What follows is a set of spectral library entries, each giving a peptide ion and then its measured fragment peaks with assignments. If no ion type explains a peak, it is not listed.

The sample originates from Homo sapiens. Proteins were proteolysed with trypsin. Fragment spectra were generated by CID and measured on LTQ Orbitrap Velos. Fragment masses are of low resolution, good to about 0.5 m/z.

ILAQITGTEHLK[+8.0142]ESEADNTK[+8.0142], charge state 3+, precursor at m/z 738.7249
227.27 | 26 = b_2; 370.34 | 29 = y_3;
426.42 | 35 = b_4; 556.17 | 33 = y_5;
622.37 | 25 = b_6-H2O; 685.39 | 32 = y_6;
772.49 | 34 = y_7; 788.09 | 282 = y_14++;
829.46 | 83 = y_15-H2O++; 838.56 | 913 = y_15++;
895.15 | 556 = y_16++; 901.40 | 41 = y_8;
950.28 | 144 = y_17-H2O++ or y_17-NH3++; 959.10 | 185 = y_17++;
994.63 | 999 = y_18++; 1037.46 | 52 = y_9;
1038.51 | 35 = y_9 iso1
Assignment confidence: 0.99

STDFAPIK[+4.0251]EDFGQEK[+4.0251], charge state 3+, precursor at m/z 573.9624
304.20 | 34 = b_3; 522.12 | 54 = b_5;
599.61 | 240 = y_10++; 635.42 | 274 = y_11++;
708.61 | 219 = y_12++; 766.55 | 999 = y_13++;
817.04 | 47 = y_14++; 856.37 | 25 = y_7;
988.39 | 23 = y_8
Assignment confidence: 0.99

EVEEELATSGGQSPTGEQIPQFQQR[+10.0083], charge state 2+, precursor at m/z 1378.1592
598.33 | 29 = b_5-H2O; 795.36 | 33 = y_6-H2O;
796.49 | 48 = y_6-NH3; 813.40 | 999 = y_6;
814.44 | 406 = y_6 iso1; 926.52 | 71 = y_7;
1054.69 | 51 = y_8; 1070.77 | 51 = y_20++;
1135.06 | 29 = y_21++; 1230.63 | 31 = b_12;
1240.65 | 61 = y_10; 1317.59 | 38 = b_13;
1438.76 | 287 = y_12; 1439.76 | 310 = y_12 iso1;
1525.85 | 237 = y_13; 1526.74 | 252 = y_13 iso1;
1636.82 | 66 = y_14-NH3; 1767.91 | 104 = y_16;
1829.77 | 32 = b_18; 1830.77 | 37 = b_18 iso1;
1914.97 | 32 = a_19; 1924.92 | 47 = b_19-H2O;
1925.94 | 302 = b_19-NH3; 1926.78 | 86 = b_19-NH3 iso1;
1942.92 | 197 = b_19; 1955.90 | 89 = y_18;
1956.98 | 109 = y_18 iso1
Assignment confidence: 0.99

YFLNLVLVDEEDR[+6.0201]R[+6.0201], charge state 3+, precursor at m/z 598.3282
283.17 | 124 = a_2; 311.18 | 60 = b_2;
522.30 | 35 = y_8++; 571.87 | 125 = y_9++;
628.49 | 59 = y_10++; 685.52 | 243 = y_11++;
742.04 | 999 = y_12++; 815.22 | 147 = y_13++
Assignment confidence: 0.99